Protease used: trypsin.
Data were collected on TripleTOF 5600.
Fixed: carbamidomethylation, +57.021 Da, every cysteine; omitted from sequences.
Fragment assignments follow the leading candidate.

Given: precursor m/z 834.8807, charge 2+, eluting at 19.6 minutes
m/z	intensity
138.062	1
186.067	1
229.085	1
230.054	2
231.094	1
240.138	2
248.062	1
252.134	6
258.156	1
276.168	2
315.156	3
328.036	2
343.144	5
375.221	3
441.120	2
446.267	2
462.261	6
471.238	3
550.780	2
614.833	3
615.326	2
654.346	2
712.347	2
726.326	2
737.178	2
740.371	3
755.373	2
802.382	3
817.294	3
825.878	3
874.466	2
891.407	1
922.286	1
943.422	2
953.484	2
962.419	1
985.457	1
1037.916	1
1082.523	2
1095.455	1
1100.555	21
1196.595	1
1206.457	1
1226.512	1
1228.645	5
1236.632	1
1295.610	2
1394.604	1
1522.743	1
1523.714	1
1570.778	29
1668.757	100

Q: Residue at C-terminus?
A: Lysine, written K.

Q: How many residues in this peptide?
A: It contains 14 residues.

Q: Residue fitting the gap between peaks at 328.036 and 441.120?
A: Subtraction gives 113.084, which matches the residue mass of leucine or isoleucine (L/I) (113.084).

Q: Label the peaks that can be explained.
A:
  1668.757 precursor
  1100.555 y10
  1228.645 y11
  343.144 b3-H3PO4
  471.238 b4-H3PO4
  614.833 y11++
  375.221 y3
  825.878 precursor-H2O++
  446.267 y4
  1082.523 y10-H2O
  328.036 b2
  441.120 b3
  550.780 y10++
  874.466 y8
  1295.610 b12-H3PO4
  1206.457 b10-NH3

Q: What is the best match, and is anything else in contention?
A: S[+79.9663]CIKPEAVEEAVEK
ID confidence: near certain